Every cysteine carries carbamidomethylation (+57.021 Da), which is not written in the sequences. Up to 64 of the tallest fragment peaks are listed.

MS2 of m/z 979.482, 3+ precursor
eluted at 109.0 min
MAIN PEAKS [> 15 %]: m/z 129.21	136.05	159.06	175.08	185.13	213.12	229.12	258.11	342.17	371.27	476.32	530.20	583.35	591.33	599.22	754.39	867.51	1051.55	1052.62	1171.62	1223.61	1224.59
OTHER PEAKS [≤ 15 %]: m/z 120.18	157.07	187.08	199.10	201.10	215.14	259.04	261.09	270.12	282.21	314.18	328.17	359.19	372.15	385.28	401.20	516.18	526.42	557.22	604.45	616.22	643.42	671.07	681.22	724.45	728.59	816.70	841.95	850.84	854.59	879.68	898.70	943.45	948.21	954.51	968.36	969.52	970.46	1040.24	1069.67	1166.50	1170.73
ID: AIESELGPDGVGAFLAWGDPSLYDSTLR, high, 99%
Modifications: none | Calculated mass: 2935.4240 Da | Bonds covered: 15 of 27 | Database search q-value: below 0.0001
Ions assigned:
  120.18 immonium F
  136.05 immonium Y
  157.07 a2 or y1-H2O
  159.06 immonium W
  175.08 y1
  185.13 b2
  314.18 b3
  371.27 y3-H2O
  401.20 b4
  476.32 y4
  526.42 y9++
  530.20 b5
  591.33 y5
  643.42 b6
  754.39 y6
  867.51 y7
  943.45 b19++
  954.51 y8
  969.52 b10
  1051.55 y9
  1052.62 y9 M+1
  1166.50 y10
  1223.61 y11

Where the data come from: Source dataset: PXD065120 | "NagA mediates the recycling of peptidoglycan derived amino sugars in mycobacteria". The sample was obtained from Mycolicibacterium smegmatis. The sample: material: whole cells; medium: Middlebrook 7H9; time: mid-exponential phase (OD600 0.8); genotype: wild type. Enzyme used for proteolysis: trypsin. Recorded on Orbitrap Fusion. Fragment masses are of low resolution, good to about 0.5 m/z.